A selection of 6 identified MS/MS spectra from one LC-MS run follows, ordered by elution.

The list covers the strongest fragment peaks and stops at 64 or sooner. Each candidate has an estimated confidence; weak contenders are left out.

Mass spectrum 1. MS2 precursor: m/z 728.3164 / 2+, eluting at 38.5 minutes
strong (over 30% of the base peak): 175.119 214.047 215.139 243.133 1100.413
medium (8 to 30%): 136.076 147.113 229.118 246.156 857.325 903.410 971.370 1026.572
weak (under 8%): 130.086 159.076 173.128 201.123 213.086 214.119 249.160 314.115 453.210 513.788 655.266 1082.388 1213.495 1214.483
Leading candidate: LEIENSDSDYDR [99%]
PTMs: none
Explained intensity: 53%
Measured neutral mass: 1454.618 Da
Peak labels:
136.076 imm Y
175.119 y1
215.139 a2
243.133 b2
453.210 y3
655.266 y5
857.325 y7
971.370 y8
1100.413 y9
1213.495 y10

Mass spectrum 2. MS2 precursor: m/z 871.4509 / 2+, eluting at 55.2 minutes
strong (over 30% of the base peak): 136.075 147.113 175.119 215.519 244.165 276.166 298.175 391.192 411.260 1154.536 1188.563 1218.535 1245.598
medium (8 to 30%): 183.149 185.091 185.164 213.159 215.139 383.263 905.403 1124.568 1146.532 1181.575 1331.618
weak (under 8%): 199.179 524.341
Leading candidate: SPLLLGQQAAEAGM[+15.9949]DPK [90%]
PTMs: oxidation on M14
Explained intensity: 46%
Measured neutral mass: 1740.887 Da
Peak labels:
147.113 y1
185.091 b2
244.165 y2
298.175 b3
383.263 a4
411.260 b4
524.341 b5
905.403 y9
1154.536 y12-CH4SO
1218.535 y12
1331.618 y13

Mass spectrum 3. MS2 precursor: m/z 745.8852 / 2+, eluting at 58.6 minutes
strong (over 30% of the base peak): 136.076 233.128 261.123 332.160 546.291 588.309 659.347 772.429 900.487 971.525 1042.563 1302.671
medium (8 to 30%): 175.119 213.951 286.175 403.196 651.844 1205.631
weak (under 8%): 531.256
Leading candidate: STPYAAQLAAEAAAR [99%]
PTMs: none
Explained intensity: 90%
Measured neutral mass: 1489.756 Da
Peak labels:
136.076 imm Y
175.119 y1
233.128 internal PY-CO
261.123 internal PY
332.160 internal PYA
403.196 internal PYAA
531.256 internal PYAAQ
588.309 y6
651.844 y13^2
659.347 y7
772.429 y8
900.487 y9
971.525 y10
1042.563 y11
1205.631 y12
1302.671 y13

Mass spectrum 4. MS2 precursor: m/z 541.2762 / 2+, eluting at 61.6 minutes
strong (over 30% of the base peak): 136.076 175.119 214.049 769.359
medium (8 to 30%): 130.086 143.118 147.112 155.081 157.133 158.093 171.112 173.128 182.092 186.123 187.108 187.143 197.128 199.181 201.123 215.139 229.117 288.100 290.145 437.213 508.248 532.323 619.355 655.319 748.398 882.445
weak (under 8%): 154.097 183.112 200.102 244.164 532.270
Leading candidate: QALNFAFDR [99%]
PTMs: none
Explained intensity: 41%
Measured neutral mass: 1080.538 Da
Peak labels:
158.093 y1-NH3
175.119 y1
182.092 b2-H2O
200.102 b2
290.145 y2
437.213 y3
508.248 y4
532.270 precursor-H2O^2
655.319 y5
769.359 y6
882.445 y7

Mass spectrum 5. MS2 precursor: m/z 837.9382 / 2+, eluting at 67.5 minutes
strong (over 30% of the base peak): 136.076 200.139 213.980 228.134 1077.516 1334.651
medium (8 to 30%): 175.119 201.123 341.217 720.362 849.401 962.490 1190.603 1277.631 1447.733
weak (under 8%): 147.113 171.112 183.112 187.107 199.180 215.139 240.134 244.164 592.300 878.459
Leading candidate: NLIGSLDLEQTQTSR [99%]
PTMs: none
Explained intensity: 84%
Measured neutral mass: 1673.862 Da
Peak labels:
171.112 internal IG
175.119 y1
183.112 internal SL-H2O
200.139 a2
201.123 internal SL
228.134 b2
341.217 b3
592.300 y5
720.362 y6
849.401 y7
962.490 y8
1077.516 y9
1190.603 y10
1277.631 y11
1334.651 y12
1447.733 y13

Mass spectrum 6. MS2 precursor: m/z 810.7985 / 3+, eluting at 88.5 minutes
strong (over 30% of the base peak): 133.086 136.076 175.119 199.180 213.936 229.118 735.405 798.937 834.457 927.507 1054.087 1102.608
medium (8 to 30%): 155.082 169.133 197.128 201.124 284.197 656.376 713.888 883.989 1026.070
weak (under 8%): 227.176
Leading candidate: IIPGPVSVAGIDRVDEPVASLLGR [90%]
PTMs: none
Explained intensity: 74%
Measured neutral mass: 2429.374 Da
Peak labels:
155.082 internal PG
169.133 internal PV-CO
175.119 y1
197.128 internal PV
199.180 a2
201.124 internal SL
227.176 b2
229.118 internal ID
284.197 internal LLG
656.376 y12^2
713.888 y13^2
735.405 y22^3
798.937 y15^2
834.457 y16^2
883.989 y17^2
927.507 y18^2
1054.087 y21^2
1102.608 y22^2

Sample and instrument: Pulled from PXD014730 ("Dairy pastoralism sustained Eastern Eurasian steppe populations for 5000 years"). The sample: organism: Homo sapiens (ancient); material: dental calculus; extract: demineralized, SP3 protein extraction. The proteins had been digested by trypsin. Instrument used: Q Exactive.